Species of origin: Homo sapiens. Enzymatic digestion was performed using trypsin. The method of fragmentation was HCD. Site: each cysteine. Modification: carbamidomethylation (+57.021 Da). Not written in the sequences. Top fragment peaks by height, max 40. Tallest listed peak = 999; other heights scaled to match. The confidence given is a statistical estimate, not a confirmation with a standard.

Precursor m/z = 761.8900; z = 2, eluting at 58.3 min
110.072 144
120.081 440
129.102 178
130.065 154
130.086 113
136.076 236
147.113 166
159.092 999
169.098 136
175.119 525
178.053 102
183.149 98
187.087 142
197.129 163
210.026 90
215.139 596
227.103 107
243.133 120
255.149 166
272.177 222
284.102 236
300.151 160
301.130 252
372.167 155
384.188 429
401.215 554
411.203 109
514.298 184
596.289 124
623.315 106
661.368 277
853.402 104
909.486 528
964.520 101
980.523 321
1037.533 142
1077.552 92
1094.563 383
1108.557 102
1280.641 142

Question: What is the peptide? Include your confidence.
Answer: EIWNAFTFLPER
Probability correct: 0.99

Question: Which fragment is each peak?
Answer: 159.092 (imm. W), 215.139 (a2), 401.215 (y3), 909.486 (y7), 175.119 (y1), 120.081 (imm. F), 384.188 (y3-NH3), 1094.563 (y9), 980.523 (y8), 661.368 (y5), 301.130 (internal WN), 514.298 (y4), 372.167 (internal WNA), 1280.641 (y10), 596.289 (b5-H2O), 243.133 (b2), 411.203 (b3-H2O), 227.103 (internal PE)

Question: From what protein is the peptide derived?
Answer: Testis-expressed protein 36 (TEX36, Q5VZQ5), residues 149 to 160.

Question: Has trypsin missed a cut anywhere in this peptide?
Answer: No site was missed.

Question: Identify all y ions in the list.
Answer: y1, y3, y4, y5, y7, y8, y9 and y10.

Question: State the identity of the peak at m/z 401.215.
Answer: The ion y3 accounts for m/z 401.215: the last 3 residues (PER), charge 1+.